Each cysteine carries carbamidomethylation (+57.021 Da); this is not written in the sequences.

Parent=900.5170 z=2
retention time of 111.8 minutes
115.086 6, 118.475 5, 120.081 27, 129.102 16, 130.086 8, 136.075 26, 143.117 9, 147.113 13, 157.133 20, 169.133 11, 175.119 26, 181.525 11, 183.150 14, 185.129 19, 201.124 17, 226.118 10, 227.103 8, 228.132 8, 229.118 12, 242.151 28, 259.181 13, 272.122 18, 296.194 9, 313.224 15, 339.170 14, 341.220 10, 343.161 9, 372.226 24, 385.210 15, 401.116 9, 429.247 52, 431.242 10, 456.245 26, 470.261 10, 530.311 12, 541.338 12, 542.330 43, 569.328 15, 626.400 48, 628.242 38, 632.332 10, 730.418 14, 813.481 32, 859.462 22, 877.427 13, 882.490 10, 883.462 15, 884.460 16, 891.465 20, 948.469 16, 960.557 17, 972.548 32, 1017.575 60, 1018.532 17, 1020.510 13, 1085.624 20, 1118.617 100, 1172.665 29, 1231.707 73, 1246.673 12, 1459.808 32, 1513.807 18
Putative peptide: AIGVDILTGFGTILGPQK (very strong)
Modified residues: none | Calculated monoisotopic mass: 1799.0193 Da | Backbone bonds with an ion: 13 of 17 | Organism: Pisum sativum | Residues whose order the peaks leave open: A1-I2, G11-I13, P16-Q17
What each peak is: 147.11 = y1 | 372.23 = y3 | 429.25 = y4 | 542.33 = y5 | 813.48 = y8 | 960.56 = y9 | 1017.58 = y10 | 1118.62 = y11 | 1231.71 = y12 | 1459.81 = y14 | 730.42 = y14 2+ | 185.13 = b2 | 242.15 = b3 | 341.22 = b4 | 456.25 = b5 | 569.33 = b6 | 129.10 = y1-H2O | 130.09 = y1-NH3 | 157.13 = a2 | 313.22 = a4 | 541.34 = a6 | 201.12 = internal-DI-CO | 226.12 = internal-PQ | 229.12 = internal-DI | 272.12 = internal-GVD | 385.21 = internal-IGVD | 120.08 = immonium F

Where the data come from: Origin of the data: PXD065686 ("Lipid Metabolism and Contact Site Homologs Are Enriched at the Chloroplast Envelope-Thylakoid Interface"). The analysed material came from Lathyrus oleraceus. Sample details: material: chloroplast membrane fraction; extract: sucrose gradient membrane fraction, in-gel tryptic digest. The digest was prepared with trypsin. These spectra were measured on Orbitrap Eclipse.